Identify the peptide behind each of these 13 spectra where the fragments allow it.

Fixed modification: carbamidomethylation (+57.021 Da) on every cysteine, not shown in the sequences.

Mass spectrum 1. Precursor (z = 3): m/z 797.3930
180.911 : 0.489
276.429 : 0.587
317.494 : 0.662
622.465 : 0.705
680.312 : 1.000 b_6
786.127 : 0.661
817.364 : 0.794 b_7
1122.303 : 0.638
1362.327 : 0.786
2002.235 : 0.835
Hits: {"RADEAHHIGPAPPAQSYLNM(ox)AK": "60%", "other": "40%"}

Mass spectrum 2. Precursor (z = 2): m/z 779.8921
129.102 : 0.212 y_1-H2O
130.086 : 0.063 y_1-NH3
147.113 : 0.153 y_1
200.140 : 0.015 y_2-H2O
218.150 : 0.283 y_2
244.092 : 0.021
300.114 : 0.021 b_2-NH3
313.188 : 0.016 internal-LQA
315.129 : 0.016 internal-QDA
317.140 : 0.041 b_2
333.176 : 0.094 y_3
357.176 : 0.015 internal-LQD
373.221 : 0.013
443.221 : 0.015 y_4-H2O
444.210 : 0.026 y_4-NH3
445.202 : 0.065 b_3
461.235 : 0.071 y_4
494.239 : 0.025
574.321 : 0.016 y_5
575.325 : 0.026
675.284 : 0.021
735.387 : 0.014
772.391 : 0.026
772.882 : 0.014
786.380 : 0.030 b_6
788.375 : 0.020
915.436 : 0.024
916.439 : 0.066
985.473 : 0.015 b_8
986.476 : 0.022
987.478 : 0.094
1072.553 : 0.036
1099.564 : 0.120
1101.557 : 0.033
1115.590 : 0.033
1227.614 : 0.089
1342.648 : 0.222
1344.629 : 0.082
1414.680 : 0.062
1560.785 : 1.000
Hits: {"CRQPMLQALQDAK": "99%"}
Modified residues: only the fixed ones
Matched intensity: 36%
Backbone bonds with an ion: 8 of 12
Source protein: Chaperone protein DnaK (dnaK, A0A060HMF2)

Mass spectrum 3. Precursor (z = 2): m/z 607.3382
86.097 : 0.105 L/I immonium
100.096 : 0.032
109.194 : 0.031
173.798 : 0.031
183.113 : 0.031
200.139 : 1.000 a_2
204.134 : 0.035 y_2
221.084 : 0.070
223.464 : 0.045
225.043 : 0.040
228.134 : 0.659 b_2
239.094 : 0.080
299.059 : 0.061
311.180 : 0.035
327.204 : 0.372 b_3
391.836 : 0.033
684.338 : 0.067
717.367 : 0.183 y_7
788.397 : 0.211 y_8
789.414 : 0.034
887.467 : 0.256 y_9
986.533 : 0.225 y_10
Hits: {"NIVVAGYGHVGK": "90%"}
Modified residues: none
Matched intensity: 84%
Backbone bonds with an ion: 5 of 11
Source protein: Adenosylhomocysteinase (ahcY1, A0A060HIF9)

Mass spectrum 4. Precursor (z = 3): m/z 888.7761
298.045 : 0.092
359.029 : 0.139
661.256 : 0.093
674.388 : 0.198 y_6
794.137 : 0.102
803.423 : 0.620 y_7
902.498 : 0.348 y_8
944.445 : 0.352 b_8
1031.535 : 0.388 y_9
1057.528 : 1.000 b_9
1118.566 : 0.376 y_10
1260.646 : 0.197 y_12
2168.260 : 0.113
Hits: {"LYSNEHSLIPSYAASEVETNQAIK": "90%"}
Modified residues: none
Matched intensity: 87%
Backbone bonds with an ion: 8 of 23
Source protein: Putative NAD-dependent alcohol dehydrogenase (NVIE_008530, A0A060HHN2)

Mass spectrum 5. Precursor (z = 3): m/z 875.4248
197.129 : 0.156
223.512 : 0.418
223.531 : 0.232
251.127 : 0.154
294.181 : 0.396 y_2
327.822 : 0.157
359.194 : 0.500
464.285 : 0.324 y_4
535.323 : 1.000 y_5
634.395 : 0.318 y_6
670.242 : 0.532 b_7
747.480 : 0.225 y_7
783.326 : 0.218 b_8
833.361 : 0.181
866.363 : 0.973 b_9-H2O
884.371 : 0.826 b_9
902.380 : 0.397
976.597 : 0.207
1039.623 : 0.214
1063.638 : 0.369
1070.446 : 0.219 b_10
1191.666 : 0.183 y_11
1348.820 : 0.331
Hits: {"HSDGGTDITWFSEQSTQLVAGLFK": "90%"}
Modified residues: none
Matched intensity: 61%
Backbone bonds with an ion: 10 of 23
Source protein: Cobalamin biosynthesis protein (cbiG, A0A060HM26)

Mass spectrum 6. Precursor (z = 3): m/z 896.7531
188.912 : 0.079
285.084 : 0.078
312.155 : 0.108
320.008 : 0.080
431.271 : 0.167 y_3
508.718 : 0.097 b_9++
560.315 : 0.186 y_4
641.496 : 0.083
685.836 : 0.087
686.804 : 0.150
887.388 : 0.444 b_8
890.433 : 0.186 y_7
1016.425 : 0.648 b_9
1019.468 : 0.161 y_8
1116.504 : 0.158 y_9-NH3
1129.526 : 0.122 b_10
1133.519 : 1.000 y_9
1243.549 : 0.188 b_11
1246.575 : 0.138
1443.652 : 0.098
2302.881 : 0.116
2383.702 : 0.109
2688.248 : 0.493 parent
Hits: {"GRNSDEIDELNQAINEQSDEQRK": "90%"}
Modified residues: none
Matched intensity: 77%
Backbone bonds with an ion: 9 of 22
Source protein: Uncharacterized protein (NVIE_007980, A0A060HHH5)

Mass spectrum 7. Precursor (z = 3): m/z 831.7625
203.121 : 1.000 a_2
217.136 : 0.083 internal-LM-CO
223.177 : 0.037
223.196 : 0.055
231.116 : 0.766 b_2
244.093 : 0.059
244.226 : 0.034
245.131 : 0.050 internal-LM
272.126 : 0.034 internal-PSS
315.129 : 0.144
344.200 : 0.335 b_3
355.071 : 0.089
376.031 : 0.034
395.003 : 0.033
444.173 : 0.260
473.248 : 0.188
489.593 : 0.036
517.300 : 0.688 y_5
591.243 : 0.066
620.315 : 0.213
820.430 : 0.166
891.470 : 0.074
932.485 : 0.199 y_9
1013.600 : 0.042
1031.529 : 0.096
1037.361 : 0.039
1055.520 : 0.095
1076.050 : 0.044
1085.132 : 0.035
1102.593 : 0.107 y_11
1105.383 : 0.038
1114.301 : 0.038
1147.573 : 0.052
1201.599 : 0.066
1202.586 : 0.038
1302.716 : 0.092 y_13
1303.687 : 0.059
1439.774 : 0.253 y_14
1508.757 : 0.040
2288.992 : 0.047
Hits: {"MVLMFSTMLHSIAVGNMLPSSVK": "90%"}
Modified residues: none
Matched intensity: 62%
Backbone bonds with an ion: 7 of 22
Source protein: Ornithine cyclodeaminase (NVIE_014030, A0A060HJE4)

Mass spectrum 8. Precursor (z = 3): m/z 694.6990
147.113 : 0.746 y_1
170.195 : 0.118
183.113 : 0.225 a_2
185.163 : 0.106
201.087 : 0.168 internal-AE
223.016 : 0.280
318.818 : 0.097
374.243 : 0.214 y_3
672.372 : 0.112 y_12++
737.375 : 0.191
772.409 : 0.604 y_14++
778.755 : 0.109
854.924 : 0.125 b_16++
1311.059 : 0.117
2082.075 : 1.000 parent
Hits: {"(pyro)-QVAEKAENGSLRVDLDNIK": "60%", "other": "40%"}

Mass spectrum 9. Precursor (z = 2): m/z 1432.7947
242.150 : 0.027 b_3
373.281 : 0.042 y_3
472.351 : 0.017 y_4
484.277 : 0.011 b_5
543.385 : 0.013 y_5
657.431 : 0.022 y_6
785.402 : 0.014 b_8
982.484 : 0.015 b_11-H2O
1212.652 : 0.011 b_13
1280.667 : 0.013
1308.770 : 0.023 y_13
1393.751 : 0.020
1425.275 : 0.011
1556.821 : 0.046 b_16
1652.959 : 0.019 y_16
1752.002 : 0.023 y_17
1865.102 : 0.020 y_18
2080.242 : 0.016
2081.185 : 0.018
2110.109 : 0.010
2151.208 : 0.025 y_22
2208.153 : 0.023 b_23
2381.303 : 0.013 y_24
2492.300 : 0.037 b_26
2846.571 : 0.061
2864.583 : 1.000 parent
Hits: {"GAIIETEAGSALVTSRPGQNGVVNAVLIK": "90%"}
Modified residues: none
Matched intensity: 90%
Backbone bonds with an ion: 12 of 28
Source protein: Small ribosomal subunit protein eS8 (rps8e, A0A060HMZ5)

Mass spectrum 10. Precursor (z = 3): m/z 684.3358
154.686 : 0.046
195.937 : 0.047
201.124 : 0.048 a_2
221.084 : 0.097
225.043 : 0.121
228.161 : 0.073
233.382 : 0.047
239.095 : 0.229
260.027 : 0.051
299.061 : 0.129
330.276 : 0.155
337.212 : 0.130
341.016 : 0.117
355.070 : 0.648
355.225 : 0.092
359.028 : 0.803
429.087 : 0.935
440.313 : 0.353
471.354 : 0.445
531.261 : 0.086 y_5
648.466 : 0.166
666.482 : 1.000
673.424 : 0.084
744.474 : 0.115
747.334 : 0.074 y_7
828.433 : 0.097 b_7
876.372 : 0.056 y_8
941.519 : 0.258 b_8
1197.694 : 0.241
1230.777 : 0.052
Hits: {"DLRGWLSLFSESENAGNR": "90%"}
Modified residues: none
Matched intensity: 9%
Backbone bonds with an ion: 5 of 17
Source protein: Ammonia monooxygenase subunit B (amoB, A0A060HVN7)

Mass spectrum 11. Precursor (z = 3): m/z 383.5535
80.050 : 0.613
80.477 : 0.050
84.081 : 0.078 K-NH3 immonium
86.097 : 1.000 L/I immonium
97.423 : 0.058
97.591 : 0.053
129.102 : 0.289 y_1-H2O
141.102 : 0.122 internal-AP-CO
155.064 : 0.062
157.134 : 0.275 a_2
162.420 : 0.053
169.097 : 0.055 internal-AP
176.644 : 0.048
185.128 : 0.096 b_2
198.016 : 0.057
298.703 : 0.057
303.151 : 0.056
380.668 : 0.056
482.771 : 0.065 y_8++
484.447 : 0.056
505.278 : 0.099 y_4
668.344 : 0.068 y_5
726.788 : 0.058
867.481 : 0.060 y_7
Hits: {"IAPAKYPNFK": "90%"}
Modified residues: none
Matched intensity: 63%
Backbone bonds with an ion: 4 of 9
Source protein: Large ribosomal subunit protein uL2 (rpl2p, A0A060HNR3)

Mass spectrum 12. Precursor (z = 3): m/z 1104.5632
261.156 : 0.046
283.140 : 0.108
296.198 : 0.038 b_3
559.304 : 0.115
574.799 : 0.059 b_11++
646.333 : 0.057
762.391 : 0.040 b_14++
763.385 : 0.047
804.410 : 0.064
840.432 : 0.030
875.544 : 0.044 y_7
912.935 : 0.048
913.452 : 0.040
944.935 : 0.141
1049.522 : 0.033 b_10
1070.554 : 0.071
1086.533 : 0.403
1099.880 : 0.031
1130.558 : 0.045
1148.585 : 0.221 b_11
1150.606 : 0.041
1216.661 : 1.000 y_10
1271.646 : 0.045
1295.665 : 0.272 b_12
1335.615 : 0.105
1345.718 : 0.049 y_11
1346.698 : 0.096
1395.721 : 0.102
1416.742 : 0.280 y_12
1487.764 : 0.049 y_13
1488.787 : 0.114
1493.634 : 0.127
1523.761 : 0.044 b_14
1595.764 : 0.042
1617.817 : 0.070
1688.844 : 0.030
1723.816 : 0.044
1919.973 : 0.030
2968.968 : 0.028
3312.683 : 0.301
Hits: {"VPVLDGHTETVFVETAEAAEPEDVKKEMLK": "90%"}
Modified residues: none
Matched intensity: 47%
Backbone bonds with an ion: 10 of 29
Source protein: aspartate-semialdehyde dehydrogenase (asd, A0A060HJF8)

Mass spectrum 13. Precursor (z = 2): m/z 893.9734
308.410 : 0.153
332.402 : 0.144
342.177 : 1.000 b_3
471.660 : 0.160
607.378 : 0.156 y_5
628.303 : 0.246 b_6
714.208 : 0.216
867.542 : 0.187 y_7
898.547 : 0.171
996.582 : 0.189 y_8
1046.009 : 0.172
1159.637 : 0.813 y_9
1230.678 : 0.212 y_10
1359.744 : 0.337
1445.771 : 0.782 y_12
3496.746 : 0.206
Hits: {"NNLSQAYEFILFLSK": "90%"}
Modified residues: none
Matched intensity: 70%
Backbone bonds with an ion: 6 of 14
Source protein: Type II methyltransferase (NVIE_029000, A0A060HUS2)

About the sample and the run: The sample was obtained from Nitrososphaera viennensis EN76. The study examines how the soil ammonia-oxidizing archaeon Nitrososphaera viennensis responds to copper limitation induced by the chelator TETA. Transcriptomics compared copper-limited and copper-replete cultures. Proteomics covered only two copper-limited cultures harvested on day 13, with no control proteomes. Biomass filtered, bead-beating lysis, TRIzol protein extraction, methanol/acetone wash, in-solution Lys-C/trypsin digestion, desalting; 0.5 µg peptides on EASY-Spray C18, label-free DDA HCD on Q Exactive Plus. Digestion enzyme: trypsin. What were the spectra measured on? Q Exactive Plus. Where isotope peaks gave a fragment's charge, it was converted to its singly charged m/z.